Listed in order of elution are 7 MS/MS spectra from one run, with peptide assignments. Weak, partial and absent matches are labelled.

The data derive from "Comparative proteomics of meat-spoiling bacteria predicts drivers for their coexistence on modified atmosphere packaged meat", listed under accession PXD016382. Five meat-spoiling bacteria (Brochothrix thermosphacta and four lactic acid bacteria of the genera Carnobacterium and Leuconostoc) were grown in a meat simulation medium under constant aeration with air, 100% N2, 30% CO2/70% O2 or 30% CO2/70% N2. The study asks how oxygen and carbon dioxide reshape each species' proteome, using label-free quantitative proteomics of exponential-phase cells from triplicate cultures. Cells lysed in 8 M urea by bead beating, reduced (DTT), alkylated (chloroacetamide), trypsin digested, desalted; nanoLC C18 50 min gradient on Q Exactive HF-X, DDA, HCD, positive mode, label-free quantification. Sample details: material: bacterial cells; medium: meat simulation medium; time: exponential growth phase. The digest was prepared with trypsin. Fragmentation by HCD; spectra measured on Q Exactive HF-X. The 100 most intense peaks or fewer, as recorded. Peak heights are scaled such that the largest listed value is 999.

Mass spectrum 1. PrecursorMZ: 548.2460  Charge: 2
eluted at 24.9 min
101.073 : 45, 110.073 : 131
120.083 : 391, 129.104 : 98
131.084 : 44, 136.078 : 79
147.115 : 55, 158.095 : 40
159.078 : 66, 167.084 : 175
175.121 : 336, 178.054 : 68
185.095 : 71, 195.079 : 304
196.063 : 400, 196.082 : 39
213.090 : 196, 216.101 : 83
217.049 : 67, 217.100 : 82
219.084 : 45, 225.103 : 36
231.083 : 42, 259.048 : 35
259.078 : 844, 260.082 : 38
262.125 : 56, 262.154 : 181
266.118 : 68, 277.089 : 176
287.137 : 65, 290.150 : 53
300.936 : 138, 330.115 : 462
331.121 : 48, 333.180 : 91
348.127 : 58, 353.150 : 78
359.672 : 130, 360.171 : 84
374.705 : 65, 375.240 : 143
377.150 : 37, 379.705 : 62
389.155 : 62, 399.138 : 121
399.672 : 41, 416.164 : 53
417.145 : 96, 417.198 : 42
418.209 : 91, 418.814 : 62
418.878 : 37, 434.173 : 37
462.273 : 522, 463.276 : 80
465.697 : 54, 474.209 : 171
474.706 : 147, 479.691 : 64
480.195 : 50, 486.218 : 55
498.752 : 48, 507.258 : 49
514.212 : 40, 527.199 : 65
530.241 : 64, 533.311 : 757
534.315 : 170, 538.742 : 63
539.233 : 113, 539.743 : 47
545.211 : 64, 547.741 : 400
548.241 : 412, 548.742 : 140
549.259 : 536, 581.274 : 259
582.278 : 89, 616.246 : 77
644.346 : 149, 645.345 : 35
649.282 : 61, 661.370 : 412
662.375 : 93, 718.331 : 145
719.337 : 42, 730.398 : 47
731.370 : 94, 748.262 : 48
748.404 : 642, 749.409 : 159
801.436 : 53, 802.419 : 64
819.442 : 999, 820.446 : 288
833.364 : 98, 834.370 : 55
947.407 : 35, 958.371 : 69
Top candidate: FNDHYQDR at M+1
Estimated probability: 0.99
Assignments: 175.121: y1+, 290.150: y2+, 418.209: y3+, 581.274: y4+, 718.331: y5+, 359.672: y5++, 833.364: y6+, 947.407: y7+, 474.209: y7++, 262.125: b2+, 377.150: b3+, 514.212: b4+, 158.095: y1-NH3+, 465.697: y7-NH3++, 486.218: a4+, 538.742: p-H2O++, 539.233: p-NH3++, 547.741: p++, 101.073: immonium Q, 110.073: immonium H, 120.083: immonium F, 136.078: immonium Y, 360.171: y5++ M+1, 474.706: y7++ M+1, 548.241: p++ M+1, 548.742: p++ M+2, 582.278: y4+ M+1, 719.337: y5+ M+1, 834.370: y6+ M+1

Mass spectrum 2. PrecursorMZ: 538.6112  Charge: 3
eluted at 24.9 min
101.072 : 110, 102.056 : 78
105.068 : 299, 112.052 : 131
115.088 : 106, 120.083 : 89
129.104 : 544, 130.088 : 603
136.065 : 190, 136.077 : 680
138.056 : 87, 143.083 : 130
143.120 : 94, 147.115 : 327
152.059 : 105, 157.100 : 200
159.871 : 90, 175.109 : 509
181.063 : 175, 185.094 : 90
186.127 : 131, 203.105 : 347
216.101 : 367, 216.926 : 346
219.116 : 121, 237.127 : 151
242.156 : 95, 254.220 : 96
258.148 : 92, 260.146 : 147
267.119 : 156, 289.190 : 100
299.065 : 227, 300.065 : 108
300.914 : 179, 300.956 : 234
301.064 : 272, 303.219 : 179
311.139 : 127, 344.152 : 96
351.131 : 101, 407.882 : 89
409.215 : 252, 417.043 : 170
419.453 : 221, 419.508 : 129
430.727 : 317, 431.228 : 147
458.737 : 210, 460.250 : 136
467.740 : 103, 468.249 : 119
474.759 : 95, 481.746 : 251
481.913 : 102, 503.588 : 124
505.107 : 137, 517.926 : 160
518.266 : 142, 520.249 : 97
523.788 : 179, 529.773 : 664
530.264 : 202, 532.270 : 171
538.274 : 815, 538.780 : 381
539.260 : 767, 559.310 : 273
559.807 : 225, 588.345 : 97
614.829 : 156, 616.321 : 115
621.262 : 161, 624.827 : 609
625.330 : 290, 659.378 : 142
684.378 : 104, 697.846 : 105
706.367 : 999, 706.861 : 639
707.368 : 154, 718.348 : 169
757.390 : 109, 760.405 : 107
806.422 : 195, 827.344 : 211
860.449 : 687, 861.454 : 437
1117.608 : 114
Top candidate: TTYMAK[Carbamidomethyl]TNEVDRK
Estimated probability: 0.70
Assignments: 147.115: y1+, 303.219: y2+, 760.405: y6+, 523.788: y8++, 1117.608: y9+, 559.310: y9++, 624.827: y10++, 706.367: y11++, 203.105: b2+, 129.104: y1-H2O+, 130.088: y1-NH3+, 616.321: y10-NH3++, 697.846: y11-NH3++, 185.094: b2-H2O+, 175.109: a2+, 344.152: internal-EVD, 530.264: internal-K[Carbamidomethyl]TNE, 102.056: immonium E, 136.077: immonium Y, 559.807: y9++ M+1, 625.330: y10++ M+1

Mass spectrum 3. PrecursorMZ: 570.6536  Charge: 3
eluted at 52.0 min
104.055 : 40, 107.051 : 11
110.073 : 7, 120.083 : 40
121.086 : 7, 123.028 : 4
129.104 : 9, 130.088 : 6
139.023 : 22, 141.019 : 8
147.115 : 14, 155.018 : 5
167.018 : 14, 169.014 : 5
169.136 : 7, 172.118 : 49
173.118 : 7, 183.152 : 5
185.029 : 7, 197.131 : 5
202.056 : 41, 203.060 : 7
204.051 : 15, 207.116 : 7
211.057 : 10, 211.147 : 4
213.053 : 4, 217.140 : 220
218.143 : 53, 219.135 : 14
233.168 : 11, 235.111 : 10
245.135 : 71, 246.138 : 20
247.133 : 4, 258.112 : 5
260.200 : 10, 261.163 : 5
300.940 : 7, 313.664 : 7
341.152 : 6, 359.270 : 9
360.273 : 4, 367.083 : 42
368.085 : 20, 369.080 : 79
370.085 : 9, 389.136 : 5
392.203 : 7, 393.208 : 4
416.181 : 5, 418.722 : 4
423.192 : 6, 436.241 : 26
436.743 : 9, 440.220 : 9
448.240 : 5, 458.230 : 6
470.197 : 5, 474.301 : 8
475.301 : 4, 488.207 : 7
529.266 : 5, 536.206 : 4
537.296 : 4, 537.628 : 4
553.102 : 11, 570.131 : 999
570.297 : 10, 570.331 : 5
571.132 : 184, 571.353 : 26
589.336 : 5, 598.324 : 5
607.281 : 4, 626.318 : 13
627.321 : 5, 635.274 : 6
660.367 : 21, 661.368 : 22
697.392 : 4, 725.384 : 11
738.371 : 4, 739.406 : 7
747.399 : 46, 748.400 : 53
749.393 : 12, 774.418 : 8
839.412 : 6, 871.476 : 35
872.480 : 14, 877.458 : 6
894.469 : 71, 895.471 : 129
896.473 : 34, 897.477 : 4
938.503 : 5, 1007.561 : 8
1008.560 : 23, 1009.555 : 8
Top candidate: VPLMFHIPGQTNGGIK at M+1
Estimated probability: 0.90
Assignments: 147.115: y1+, 260.200: y2+, 589.336: y6+, 774.418: y8+, 871.476: y9+, 436.241: y9++, 537.296: y15+++, 197.131: b2+, 725.384: b6+, 129.104: y1-H2O+, 130.088: y1-NH3+, 748.400: y14-NH3++, 169.136: a2+, 697.392: a6+, 104.055: immonium M, 110.073: immonium H, 120.083: immonium F, 121.086: immonium F M+1, 436.743: y9++ M+1, 537.628: y15+++ M+1, 872.480: y9+ M+1

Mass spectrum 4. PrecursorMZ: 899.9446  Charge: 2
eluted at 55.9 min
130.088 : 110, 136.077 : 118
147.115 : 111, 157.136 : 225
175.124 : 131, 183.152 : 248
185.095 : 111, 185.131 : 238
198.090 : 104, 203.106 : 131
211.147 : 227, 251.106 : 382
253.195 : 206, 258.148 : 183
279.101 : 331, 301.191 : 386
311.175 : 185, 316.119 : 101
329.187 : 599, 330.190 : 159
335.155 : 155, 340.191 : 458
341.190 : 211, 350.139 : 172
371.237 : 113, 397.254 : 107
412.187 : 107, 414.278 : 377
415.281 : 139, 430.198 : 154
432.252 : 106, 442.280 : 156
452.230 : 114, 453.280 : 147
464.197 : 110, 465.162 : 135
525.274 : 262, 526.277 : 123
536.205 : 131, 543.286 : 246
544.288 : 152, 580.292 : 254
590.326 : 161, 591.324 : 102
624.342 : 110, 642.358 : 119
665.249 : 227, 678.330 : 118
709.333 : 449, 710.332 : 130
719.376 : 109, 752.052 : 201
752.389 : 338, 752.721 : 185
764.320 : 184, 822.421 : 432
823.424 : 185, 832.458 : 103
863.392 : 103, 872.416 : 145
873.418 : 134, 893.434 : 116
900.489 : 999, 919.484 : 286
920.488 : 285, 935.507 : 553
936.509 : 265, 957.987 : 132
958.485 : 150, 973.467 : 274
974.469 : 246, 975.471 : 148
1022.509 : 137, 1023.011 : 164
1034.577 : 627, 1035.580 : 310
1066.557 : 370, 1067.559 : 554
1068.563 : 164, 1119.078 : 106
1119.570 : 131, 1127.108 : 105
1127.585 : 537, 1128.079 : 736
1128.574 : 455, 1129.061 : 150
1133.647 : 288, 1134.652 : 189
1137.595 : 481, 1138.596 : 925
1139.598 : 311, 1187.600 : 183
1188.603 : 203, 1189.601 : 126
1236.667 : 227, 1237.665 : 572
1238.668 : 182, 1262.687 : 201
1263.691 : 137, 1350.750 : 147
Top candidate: DYADAEVVLLEQNYR at M+1
Estimated probability: 0.99
Assignments: 452.230: y3+, 580.292: y4+, 709.333: y5+, 822.421: y6+, 935.507: y7+, 1034.577: y8+, 1133.647: y9+, 1262.687: y10+, 279.101: b2+, 350.139: b3+, 536.205: b5+, 665.249: b6+, 764.320: b7+, 863.392: b8+, 251.106: a2+, 316.119: internal-DAE, 136.077: immonium Y, 710.332: y5+ M+1, 823.424: y6+ M+1, 936.509: y7+ M+1, 1035.580: y8+ M+1, 1134.652: y9+ M+1, 1263.691: y10+ M+1

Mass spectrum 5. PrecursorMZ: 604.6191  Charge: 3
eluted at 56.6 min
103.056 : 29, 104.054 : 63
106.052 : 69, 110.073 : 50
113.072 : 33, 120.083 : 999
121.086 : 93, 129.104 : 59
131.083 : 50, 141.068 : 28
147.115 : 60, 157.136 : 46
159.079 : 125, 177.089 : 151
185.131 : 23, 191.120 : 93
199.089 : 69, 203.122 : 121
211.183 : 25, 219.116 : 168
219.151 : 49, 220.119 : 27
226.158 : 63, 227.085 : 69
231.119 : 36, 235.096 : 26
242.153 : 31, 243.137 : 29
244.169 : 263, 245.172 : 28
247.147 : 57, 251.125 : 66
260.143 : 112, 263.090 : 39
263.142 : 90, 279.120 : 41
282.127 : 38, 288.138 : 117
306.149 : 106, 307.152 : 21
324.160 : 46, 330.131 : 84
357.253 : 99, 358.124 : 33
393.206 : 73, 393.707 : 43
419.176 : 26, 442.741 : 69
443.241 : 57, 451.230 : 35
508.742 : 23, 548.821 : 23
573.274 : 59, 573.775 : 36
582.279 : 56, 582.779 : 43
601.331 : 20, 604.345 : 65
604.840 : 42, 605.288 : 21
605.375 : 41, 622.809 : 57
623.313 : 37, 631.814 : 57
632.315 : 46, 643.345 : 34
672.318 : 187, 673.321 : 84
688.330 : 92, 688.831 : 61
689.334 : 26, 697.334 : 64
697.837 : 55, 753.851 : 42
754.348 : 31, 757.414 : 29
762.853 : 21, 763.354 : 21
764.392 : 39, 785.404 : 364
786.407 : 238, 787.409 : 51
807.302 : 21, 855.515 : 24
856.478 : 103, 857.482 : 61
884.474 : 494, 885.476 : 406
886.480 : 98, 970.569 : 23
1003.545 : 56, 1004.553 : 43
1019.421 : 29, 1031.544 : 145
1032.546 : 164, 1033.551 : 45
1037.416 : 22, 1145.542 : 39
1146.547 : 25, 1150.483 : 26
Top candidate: no confident match

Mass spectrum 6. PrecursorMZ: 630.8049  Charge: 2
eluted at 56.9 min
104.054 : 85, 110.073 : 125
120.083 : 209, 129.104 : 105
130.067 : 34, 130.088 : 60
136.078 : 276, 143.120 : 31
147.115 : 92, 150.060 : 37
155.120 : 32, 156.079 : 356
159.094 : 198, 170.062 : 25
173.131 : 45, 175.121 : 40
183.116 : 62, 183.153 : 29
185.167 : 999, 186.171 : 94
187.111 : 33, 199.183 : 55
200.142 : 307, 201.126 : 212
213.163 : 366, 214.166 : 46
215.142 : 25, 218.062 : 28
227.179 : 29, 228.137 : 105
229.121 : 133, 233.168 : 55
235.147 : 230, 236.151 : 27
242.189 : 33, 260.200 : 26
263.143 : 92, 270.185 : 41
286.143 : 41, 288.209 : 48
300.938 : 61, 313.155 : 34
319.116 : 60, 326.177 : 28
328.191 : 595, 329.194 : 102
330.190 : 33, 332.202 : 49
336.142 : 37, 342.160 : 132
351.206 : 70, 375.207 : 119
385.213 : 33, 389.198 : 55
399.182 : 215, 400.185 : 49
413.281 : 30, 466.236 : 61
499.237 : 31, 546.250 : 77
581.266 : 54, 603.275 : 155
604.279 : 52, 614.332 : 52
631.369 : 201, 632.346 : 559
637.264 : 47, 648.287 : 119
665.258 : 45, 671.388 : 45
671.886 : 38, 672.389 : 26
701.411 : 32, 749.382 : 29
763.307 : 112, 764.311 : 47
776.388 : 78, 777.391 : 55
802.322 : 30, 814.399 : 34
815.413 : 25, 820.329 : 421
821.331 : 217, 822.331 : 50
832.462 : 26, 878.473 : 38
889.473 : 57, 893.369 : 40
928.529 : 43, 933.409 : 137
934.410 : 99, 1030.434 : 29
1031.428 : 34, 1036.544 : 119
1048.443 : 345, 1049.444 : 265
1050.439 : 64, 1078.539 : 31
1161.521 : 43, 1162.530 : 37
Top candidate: VLDLGC[Carbamidomethyl]GFGWH
Estimated probability: 0.99
Assignments: 156.079: y1+, 342.160: y2+, 399.182: y3+, 546.250: y4+, 603.275: y5+, 763.307: y6+, 820.329: y7+, 933.409: y8+, 1048.443: y9+, 1161.521: y10+, 581.266: y10++, 213.163: b2+, 328.191: b3+, 1030.434: y9-H2O+, 185.167: a2+, 201.126: internal-LD-CO, 218.062: internal-GC[Carbamidomethyl], 229.121: internal-LD, 286.143: internal-DLG, 110.073: immonium H, 120.083: immonium F, 159.094: immonium W, 186.171: a2+ M+1, 214.166: b2+ M+1, 329.194: b3+ M+1, 400.185: y3+ M+1, 604.279: y5+ M+1, 764.311: y6+ M+1, 821.331: y7+ M+1, 822.331: y7+ M+2, 934.410: y8+ M+1, 1031.428: y9-H2O+ M+1, 1049.444: y9+ M+1, 1050.439: y9+ M+2, 1162.530: y10+ M+1

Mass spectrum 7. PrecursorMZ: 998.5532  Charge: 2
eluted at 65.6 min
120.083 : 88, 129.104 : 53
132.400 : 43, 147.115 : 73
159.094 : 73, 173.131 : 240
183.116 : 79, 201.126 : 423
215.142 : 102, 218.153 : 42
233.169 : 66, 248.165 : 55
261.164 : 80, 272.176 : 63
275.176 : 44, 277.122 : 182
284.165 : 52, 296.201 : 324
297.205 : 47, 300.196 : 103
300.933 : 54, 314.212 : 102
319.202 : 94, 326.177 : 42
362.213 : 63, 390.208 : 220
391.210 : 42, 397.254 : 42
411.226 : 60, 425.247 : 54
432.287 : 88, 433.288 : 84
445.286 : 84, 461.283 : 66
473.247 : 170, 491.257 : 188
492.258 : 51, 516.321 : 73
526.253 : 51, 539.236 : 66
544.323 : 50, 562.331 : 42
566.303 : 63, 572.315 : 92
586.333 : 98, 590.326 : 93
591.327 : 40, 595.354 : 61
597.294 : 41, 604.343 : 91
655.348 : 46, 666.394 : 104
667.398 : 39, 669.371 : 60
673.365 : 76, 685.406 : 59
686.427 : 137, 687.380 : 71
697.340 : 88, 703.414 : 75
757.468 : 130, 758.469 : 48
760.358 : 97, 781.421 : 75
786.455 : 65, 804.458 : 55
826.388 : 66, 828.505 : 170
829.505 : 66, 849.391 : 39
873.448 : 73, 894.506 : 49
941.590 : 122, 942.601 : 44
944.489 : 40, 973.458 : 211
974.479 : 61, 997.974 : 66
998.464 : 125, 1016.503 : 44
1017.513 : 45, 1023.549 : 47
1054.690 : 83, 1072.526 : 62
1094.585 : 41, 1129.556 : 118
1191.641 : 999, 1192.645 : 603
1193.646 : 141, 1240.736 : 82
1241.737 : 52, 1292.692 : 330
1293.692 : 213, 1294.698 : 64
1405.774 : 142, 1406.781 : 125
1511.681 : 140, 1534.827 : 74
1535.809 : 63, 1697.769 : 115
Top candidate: VTLFELTPAEIDAYIATK at M+1
Estimated probability: 0.99
Assignments: 147.115: y1+, 248.165: y2+, 319.202: y3+, 432.287: y4+, 595.354: y5+, 666.394: y6+, 781.421: y7+, 894.506: y8+, 1023.549: y9+, 1094.585: y10+, 1191.641: y11+, 1292.692: y12+, 1405.774: y13+, 1534.827: y14+, 201.126: b2+, 314.212: b3+, 461.283: b4+, 590.326: b5+, 703.414: b6+, 804.458: b7+, 129.104: y1-H2O+, 183.116: b2-H2O+, 296.201: b3-H2O+, 572.315: b5-H2O+, 685.406: b6-H2O+, 786.455: b7-H2O+, 173.131: a2+, 433.288: a4+, 562.331: a5+, 215.142: internal-TL, 233.169: internal-LF-CO, 261.164: internal-LF, 277.122: internal-FE, 362.213: internal-TLF, 390.208: internal-LFE, 411.226: internal-PAEI, 491.257: internal-TLFE, 597.294: internal-PAEIDA, 120.083: immonium F, 297.205: b3-H2O+ M+1, 391.210: internal-LFE M+1, 492.258: internal-TLFE M+1, 591.327: b5+ M+1, 667.398: y6+ M+1, 1192.645: y11+ M+1, 1193.646: y11+ M+2, 1293.692: y12+ M+1, 1294.698: y12+ M+2, 1406.781: y13+ M+1